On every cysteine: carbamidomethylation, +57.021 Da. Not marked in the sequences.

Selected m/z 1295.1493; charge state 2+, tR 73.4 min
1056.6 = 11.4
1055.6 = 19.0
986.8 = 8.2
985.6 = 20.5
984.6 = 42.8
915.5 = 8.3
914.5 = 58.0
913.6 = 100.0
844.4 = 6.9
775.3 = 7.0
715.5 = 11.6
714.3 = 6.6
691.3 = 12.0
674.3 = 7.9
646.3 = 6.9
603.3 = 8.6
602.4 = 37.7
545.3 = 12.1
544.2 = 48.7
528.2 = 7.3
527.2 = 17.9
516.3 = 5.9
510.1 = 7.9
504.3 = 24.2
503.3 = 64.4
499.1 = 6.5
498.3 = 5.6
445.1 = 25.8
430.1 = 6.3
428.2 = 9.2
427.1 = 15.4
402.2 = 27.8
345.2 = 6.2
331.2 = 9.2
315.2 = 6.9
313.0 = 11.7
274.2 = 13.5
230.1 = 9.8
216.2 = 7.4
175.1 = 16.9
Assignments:
175.1	y1 +R
274.2	y2 +V
345.2	y3 +A
402.2	y4 +G
503.3	y5 +T
602.4	y6 +V
715.5	y7 +L
913.6	y9 +PT
984.6	y10 +A
1055.6	y11 +A
230.1	b2 +ND
331.2	b3 +T
445.1	b4 +N
544.2	b5 +V
691.3	b6 +F
313.0	b3-H2O
427.1	b4-H2O
527.2	b5-NH3
674.3	b6-NH3
775.3	b7-NH3
516.3	a5
504.3	y5 13C
528.2	b5-NH3 13C
545.3	b5 13C
603.3	y6 13C
914.5	y9 13C
985.6	y10 13C
1056.6	y11 13C
Interpretation: NDTNVFTSTGGTGPNAAAPTLVTGAVR
Chance of being right: 99%
Modified residues: none | Calculated mass: 2588.2831 Da | Precursor mass error: +0.4 ppm | Bonds covered: 15 of 26 | Neutral mass: 2588.284 Da | Stretches of unproven order: N1-D2, T7-A16, P19-T20

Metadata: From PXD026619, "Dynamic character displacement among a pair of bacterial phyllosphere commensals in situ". Organisms in this study: Rhizobium sp. Leaf68 and Sphingomonas sp. Leaf257. Protease: trypsin. The instrument was Orbitrap Fusion, and the fragmentation method was HCD. Fragment masses are of low resolution, good to about 0.5 m/z.